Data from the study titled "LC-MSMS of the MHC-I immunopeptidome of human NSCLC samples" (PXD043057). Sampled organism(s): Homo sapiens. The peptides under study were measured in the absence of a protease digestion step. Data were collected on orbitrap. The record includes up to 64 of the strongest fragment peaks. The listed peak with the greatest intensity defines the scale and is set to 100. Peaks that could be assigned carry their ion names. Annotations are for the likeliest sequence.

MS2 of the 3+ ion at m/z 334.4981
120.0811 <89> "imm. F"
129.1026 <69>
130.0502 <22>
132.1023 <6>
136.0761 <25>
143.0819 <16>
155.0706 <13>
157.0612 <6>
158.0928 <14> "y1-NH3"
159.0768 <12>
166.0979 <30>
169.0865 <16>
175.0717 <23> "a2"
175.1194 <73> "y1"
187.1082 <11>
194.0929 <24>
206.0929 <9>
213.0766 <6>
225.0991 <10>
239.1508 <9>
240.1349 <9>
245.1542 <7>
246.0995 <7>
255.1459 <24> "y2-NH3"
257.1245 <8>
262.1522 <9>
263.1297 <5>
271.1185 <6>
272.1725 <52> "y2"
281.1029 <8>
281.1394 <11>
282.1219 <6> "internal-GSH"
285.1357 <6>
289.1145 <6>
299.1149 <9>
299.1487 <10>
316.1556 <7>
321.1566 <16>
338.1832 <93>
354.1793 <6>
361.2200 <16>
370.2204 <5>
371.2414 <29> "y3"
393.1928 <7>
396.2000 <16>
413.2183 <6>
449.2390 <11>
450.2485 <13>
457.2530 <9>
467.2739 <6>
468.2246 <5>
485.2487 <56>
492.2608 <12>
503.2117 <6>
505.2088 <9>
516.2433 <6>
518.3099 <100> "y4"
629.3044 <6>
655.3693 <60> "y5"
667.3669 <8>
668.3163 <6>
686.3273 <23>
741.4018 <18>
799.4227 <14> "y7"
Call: DSGSHFVPR
Probability correct: 99%
Other candidates: nothing close
Intensity explained: 39%
Cleavages seen: 6 of 8
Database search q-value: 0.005
Source protein: Ataxin-1 (ATXN1, P54253)
Protein positions: 295-303
Likely also present: DAKGGSFYR (3+), giving 338.1832 [y2]; 485.2487 [y3]; 516.2433 [b6]; 629.3044 [y5]; 686.3273 [y6]